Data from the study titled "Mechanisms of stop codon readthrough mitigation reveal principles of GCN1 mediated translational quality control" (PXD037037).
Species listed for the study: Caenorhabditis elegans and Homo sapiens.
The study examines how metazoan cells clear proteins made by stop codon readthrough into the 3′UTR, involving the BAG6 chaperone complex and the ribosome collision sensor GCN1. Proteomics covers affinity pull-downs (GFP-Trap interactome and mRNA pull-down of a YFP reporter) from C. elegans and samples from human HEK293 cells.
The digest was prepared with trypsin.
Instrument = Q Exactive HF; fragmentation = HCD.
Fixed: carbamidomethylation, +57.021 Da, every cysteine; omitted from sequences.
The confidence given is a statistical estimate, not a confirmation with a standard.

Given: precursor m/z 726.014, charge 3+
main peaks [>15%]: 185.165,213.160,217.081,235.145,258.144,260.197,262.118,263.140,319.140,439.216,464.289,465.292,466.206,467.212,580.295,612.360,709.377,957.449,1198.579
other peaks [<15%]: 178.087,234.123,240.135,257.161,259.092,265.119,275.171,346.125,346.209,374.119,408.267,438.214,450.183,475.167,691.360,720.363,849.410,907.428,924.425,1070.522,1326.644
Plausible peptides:
- VYTDEELQQFEREYAQK, probability 99%
Modified residues: none; Formula: C96H142N24O34; Intensity explained: 38%; Bonds covered: 8 of 16; Observed mass: 2175.020 Da; Residues whose order the peaks leave open: V1-Y2, T3-D4, F10-Y14, Q16-K17
Labelled peaks: 235.15 a2, 957.45 y15^2, 258.14 y2-NH3, 263.14 b2, 1198.58 y9, 849.41 y13^2, 475.17 int(TDEE), 257.16 y2-H2O, 1070.52 y8, 346.21 y3, 275.17 y2, 1326.64 y10, 346.13 int(TDE), 374.12 int(DEE), 720.36 y11^2